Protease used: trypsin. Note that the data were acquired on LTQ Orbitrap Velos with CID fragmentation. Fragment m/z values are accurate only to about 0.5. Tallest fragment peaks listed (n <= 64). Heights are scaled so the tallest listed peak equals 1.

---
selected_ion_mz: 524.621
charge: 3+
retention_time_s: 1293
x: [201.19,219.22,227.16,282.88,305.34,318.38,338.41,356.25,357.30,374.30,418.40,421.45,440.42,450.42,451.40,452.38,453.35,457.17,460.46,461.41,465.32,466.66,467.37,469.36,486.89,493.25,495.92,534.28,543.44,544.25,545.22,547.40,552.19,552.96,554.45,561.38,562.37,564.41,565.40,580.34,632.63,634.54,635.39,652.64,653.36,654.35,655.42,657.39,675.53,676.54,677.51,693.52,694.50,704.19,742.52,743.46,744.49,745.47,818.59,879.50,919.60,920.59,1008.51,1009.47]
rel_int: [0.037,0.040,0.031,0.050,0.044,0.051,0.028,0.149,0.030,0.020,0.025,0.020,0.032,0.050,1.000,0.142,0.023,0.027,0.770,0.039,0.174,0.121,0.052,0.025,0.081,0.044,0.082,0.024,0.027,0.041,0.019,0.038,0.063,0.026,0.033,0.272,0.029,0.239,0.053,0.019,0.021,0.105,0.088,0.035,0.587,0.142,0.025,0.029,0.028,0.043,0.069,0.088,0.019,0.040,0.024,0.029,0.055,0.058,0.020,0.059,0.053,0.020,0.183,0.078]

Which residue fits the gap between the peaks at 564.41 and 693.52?
The interval measures 129.11 and matches glutamate (E), residue mass 129.04.

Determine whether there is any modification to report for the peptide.
Yes, an iTRAQ 8-plex tag on the N-terminus, carbamidomethylation on C1 and an iTRAQ 8-plex tag on K8.

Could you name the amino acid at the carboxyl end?
It is lysine (K).

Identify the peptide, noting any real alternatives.
[iTRAQ8plex]-C[Carbamidomethyl]STPEEIK[iTRAQ8plex] (99%)

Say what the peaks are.
y1 (451.40), y2 (564.41), y3 (693.52), y5 (919.60), y5²⁺ (460.46), y7²⁺ (554.45), b1 (465.32), b3 (653.36), b5 (879.50), b6 (1008.51), b7²⁺ (561.38), y2-NH3 (547.40), y3-H2O (675.53), b2-H2O (534.28), b6-H2O²⁺ (495.92), y1 iso1 (452.38), y2 iso1 (565.40), b3 iso1 (654.35), y3 iso1 (694.50), y5 iso1 (920.59), b6 iso1 (1009.47)

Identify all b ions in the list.
b1, b3, b5, b6 and b7.